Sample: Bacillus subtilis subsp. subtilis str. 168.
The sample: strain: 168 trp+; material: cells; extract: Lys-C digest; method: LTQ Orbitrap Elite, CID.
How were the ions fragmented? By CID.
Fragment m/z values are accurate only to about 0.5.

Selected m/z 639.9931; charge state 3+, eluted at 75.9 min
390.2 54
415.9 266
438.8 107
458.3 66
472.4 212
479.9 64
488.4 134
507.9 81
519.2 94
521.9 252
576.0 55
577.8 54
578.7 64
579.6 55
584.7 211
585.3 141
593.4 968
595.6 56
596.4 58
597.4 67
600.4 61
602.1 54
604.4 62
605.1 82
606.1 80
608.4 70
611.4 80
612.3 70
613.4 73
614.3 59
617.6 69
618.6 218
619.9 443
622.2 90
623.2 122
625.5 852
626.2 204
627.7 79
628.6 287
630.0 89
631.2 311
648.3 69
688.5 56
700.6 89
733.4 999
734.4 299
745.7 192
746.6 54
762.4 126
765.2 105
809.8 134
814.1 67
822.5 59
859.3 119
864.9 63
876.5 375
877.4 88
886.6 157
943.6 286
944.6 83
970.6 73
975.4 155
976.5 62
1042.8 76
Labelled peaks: 733.4 is b6, 593.4 is y10²⁺, 876.5 is y7, 734.4 is b6 13C, 943.6 is b8, 415.9 is b7²⁺, 521.9 is b9²⁺, 472.4 is b8²⁺ or b3-H2O, 886.6 is b15²⁺, 975.4 is y8, 488.4 is y8²⁺, 762.4 is y6, 438.8 is y7²⁺, 765.2 is b13²⁺, 519.2 is y4, 700.6 is b12²⁺, 877.4 is y7 13C, 944.6 is b8 13C, 1042.8 is b9, 648.3 is y5, 976.5 is y8 13C, 822.5 is b14²⁺, 390.2 is y3
Proposed sequence: [Carbamidomethyl]-YRISGVPIVNNEEDQK, probability 0.50